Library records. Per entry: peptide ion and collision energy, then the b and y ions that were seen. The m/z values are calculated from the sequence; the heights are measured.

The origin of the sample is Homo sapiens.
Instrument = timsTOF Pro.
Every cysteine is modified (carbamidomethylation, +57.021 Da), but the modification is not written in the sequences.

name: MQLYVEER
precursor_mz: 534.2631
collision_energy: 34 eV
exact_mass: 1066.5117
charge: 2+
ms2:
  260.106: 47  # b2
  304.162: 89  # y2
  433.204: 47  # y3
  532.273: 55  # y4
  695.336: 26  # y5
  808.420: 100  # y6
  936.479: 43  # y7

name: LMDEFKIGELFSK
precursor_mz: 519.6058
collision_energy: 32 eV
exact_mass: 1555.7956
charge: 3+
ms2:
  234.145: 50  # y2
  381.213: 51  # y3
  461.274: 56  # y8++
  494.297: 73  # y4
  599.329: 94  # y10++
  623.340: 47  # y5
  656.843: 100  # y11++
  680.361: 55  # y6
  722.363: 100  # y12++
  793.445: 47  # y7
  921.540: 68  # y8
  1068.609: 25  # y9

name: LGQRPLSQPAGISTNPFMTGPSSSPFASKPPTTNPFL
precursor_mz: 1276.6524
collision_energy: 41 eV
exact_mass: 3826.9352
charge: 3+
ms2:
  665.409: 55  # b6
  886.467: 65  # y8
  1027.528: 100  # b20++
  1305.631: 83  # y25++
  1416.752: 66  # y13
  1520.818: 87  # b15

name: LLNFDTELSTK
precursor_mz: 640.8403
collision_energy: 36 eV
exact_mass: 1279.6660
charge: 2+
ms2:
  227.175: 78  # b2
  341.218: 47  # b3
  448.277: 27  # y4
  577.319: 58  # y5
  678.367: 44  # y6
  793.394: 100  # y7
  833.404: 55  # b7
  940.462: 67  # y8
  1054.505: 46  # y9
  1167.589: 42  # y10

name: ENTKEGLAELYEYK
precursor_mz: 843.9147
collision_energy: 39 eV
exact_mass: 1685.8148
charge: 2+
ms2:
  310.176: 83  # y2
  473.235: 25  # b4
  602.278: 58  # b5
  602.282: 76  # y4
  659.299: 72  # b6
  715.366: 61  # y5
  844.409: 100  # y6
  1085.547: 40  # b10
  1085.551: 53  # y9
  1214.594: 67  # y10
  1377.653: 44  # b12

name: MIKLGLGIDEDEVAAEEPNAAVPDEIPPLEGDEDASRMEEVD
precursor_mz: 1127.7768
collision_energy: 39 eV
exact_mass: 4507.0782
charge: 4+
ms2:
  842.927: 23  # b16++
  894.883: 100  # y16++
  907.448: 94  # b17++
  1084.033: 31  # b21++
  1121.986: 57  # y20++
  1133.567: 34  # b22++
  1180.479: 24  # y10
  1352.527: 5  # y12
  1360.670: 59  # b26++

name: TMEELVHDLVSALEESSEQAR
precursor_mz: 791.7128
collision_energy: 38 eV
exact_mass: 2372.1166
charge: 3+
ms2:
  362.138: 31  # b3
  491.181: 66  # b4
  503.257: 68  # y4
  534.755: 100  # b9++
  663.324: 81  # b12++
  677.321: 39  # y6
  784.387: 51  # b14++
  806.364: 28  # y7
  935.406: 54  # y8
  1167.571: 20  # b10
  1206.560: 53  # y11